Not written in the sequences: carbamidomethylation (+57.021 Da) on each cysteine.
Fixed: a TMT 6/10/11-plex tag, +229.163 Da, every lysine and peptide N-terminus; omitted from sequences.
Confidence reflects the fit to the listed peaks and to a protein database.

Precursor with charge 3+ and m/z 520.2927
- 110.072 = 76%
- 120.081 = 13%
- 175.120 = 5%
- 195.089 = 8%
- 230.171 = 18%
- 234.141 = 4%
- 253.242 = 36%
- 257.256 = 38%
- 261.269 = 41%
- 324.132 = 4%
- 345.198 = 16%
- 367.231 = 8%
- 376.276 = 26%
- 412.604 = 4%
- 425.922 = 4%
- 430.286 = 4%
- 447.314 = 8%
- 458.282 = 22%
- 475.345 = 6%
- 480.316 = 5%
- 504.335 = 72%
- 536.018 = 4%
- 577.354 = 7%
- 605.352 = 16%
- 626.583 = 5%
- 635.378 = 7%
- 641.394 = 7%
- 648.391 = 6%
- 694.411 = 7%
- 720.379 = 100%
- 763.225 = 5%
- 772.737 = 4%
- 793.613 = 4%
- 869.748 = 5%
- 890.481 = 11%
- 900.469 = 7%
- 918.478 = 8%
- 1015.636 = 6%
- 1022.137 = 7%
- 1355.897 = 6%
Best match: DLFDPTHGAK
P(correct): 99%
PTMs: only the fixed ones | Calculated mass: 1557.8557 Da | Mass error: +0.4 ppm | Bonds covered: 8 of 9 | Species: Mytilus galloprovincialis | Neutral mass: 1557.856 Da | Order not shown by the fragments: P5-T6
Labelled peaks: 376.28 [y1+], 447.31 [y2+], 504.34 [y3+], 641.39 [y4+], 345.20 [b1+], 458.28 [b2+], 605.35 [b3+], 720.38 [b4+], 918.48 [b6+], 900.47 [b6-H2O+], 430.29 [a2+], 577.35 [a3+], 890.48 [a6+], 195.09 [int. HG], 110.07 [imm(H)], 120.08 [imm(F)], 230.17 [tag ion]

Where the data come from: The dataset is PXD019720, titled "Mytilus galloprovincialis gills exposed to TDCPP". The sample was prepared from Mytilus galloprovincialis. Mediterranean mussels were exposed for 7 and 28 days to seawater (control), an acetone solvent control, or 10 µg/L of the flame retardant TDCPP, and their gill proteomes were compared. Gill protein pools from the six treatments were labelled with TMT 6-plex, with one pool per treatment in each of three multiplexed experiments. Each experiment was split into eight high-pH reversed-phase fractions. Sample conditions: run type: fraction series; material: gills; mixed conditions: control, solvent control (acetone) and TDCPP 10 µg/L at 7 and 28 days; extract: high pH reversed-phase peptide fraction; fraction: fraction 4. For digestion, trypsin was used. Instrument: LTQ Orbitrap Elite.